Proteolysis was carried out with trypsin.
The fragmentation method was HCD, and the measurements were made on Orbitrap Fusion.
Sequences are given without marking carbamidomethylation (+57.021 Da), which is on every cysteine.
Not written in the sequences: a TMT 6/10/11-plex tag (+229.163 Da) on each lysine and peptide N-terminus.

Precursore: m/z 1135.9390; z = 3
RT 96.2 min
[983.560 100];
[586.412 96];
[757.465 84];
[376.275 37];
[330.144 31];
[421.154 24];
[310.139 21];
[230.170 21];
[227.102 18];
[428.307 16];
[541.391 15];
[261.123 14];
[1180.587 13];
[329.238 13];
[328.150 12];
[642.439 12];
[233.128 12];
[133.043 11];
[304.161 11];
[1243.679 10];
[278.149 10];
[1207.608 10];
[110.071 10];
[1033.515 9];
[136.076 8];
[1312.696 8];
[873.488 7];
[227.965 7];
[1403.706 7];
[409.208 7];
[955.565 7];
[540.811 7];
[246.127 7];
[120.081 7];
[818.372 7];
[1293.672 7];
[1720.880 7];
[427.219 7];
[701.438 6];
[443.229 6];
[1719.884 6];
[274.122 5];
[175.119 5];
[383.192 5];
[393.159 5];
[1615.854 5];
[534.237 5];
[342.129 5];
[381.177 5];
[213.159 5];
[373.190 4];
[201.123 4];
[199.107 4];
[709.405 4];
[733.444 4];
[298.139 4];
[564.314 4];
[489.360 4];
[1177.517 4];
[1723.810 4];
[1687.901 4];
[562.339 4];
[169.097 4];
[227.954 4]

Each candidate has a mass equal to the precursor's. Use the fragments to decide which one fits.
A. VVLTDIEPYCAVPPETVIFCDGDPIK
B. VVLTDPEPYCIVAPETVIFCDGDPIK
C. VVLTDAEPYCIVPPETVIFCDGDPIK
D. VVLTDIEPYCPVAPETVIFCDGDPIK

(B)
Matched b and y fragment ions: 14 for A, 18 for B, 14 for C and 15 for D.

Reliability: high, 90%
Fragment ions: {"y1+": 376.275, "y2+": 489.360, "y3+": 586.412, "y4+": 701.438, "y6+": 873.488, "y7+": 1033.515, "y8+": 1180.587, "y9+": 1293.672, "y13+": 1719.884, "b1+": 329.238, "b2+": 428.307, "b3+": 541.391, "b4+": 642.439, "b5+": 757.465, "b7+": 983.560, "b9+": 1243.679, "b10+": 1403.706, "b12+": 1615.854, "a7+": 955.565, "int AP": 169.097, "int PE-CO": 199.107, "int TV": 201.123, "int VL": 213.159, "int PE": 227.102, "int PY-CO": 233.128, "int CI-CO": 246.127, "int PY": 261.123, "int CI": 274.122, "int APE": 298.139, "int PET-H2O": 310.139, "int PET": 328.150, "int DPE": 342.129, "int CIV": 373.190, "int GDPI": 383.192, "int PYC": 421.154, "int LTDP": 427.219, "int PYCI": 534.237, "imm(F)": 120.081, "imm(C(cam))": 133.043, "imm(Y)": 136.076, "tag ion": 230.170, "y13+ isotope": 1720.880}